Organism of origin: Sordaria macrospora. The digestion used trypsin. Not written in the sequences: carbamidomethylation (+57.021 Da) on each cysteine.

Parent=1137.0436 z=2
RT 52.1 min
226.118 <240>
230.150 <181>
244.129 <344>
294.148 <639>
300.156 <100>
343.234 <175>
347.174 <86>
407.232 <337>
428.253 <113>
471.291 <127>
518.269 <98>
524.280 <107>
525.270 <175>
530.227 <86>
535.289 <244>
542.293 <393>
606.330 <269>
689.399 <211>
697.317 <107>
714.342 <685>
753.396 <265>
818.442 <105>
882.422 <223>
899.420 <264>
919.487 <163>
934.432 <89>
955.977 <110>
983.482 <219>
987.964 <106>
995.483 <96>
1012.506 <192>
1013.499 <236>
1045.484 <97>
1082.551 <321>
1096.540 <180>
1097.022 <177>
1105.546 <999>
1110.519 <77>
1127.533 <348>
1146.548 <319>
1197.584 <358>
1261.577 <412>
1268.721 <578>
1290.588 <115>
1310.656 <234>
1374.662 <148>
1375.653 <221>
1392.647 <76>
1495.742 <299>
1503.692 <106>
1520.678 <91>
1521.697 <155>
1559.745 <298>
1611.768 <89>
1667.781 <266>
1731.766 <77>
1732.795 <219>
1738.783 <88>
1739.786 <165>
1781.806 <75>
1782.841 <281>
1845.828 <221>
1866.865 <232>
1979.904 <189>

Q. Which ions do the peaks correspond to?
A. 714.342: b7, 294.148: y2, 1261.577: y10, 542.293: b5, 1197.584: y10-CH4SO, 1127.533: b11, 244.129: int. DK, 407.232: y3, 1082.551: y9-CH4SO, 1146.548: y9, 1495.742: y13-CH4SO, 1559.745: y13, 606.330: y5, 1667.781: y15-CH4SO, 753.396: y6, 899.420: b9, 535.289: y4, 1310.656: y11-CH4SO, 1866.865: b17, 1845.828: y16, 983.482: y8, 689.399: y6-CH4SO, 1012.506: b10, 230.150: y2-CH4SO, 525.270: b5-NH3, 343.234: y3-CH4SO, 1739.786: b16 isotope, 919.487: y8-CH4SO, 1374.662: y11, 471.291: y4-CH4SO, 1290.588: b12, 428.253: b4, 697.317: b7-NH3, 524.280: b5-H2O, 818.442: y7-CH4SO, 300.156: b3, 518.269: y4-NH3, 995.483: b10-NH3, 1520.678: b14, 1738.783: b16, 347.174: int. FAQ

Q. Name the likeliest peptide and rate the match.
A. LADKNGDGQIDYTEFAQIM[Oxidation]K, 0.99

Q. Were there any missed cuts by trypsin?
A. 1: after K4.

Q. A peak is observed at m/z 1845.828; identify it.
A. The signal at m/z 1845.828 corresponds to y16, namely the last 16 residues (NGDGQIDYTEFAQIMK), charge 1+.

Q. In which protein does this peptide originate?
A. Calmodulin (SMACR_07478, A0A8S8ZKJ6), residues 131 to 150.

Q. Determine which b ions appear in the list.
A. b3, b4, b5, b7, b9, b10, b11, b12, b14, b16 and b17.